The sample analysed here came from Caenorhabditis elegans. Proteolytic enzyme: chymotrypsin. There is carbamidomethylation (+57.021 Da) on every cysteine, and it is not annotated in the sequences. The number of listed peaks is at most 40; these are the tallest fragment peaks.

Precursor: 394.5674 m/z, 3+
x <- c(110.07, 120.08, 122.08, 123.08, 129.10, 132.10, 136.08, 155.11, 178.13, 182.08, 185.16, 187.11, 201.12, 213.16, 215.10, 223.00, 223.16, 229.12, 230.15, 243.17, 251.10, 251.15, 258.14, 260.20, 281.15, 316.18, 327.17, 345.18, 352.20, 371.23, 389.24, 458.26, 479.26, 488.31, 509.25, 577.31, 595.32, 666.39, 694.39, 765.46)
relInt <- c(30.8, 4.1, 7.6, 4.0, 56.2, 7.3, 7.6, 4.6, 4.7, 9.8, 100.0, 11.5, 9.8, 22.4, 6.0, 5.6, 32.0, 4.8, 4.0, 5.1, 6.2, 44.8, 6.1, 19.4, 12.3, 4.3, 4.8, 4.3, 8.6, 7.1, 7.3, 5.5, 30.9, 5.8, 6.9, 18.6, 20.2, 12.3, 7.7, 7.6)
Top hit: HLTKDVVEKL
Probability: 99%
Modified residues: none
Formula: C53H92N14O16
Bond coverage: 7 of 9
Measured neutral mass: 1180.680 Da
Peptide ends: one end was not made by the enzyme
Residues whose order the peaks leave open: H1-L2, K4-D5
Fragment annotation: 110.07 is Imm-H, 132.10 is y1, 223.16 is a2, 243.17 is y2-NH3, 251.15 is b2, 260.20 is y2, 327.17 is int. TKD-H2O, 345.18 is int. TKD, 352.20 is b3, 371.23 is y3-H2O, 389.24 is y3, 458.26 is int. LTKD, 488.31 is y4, 577.31 is b5-H2O, 595.32 is b5, 666.39 is a6, 694.39 is b6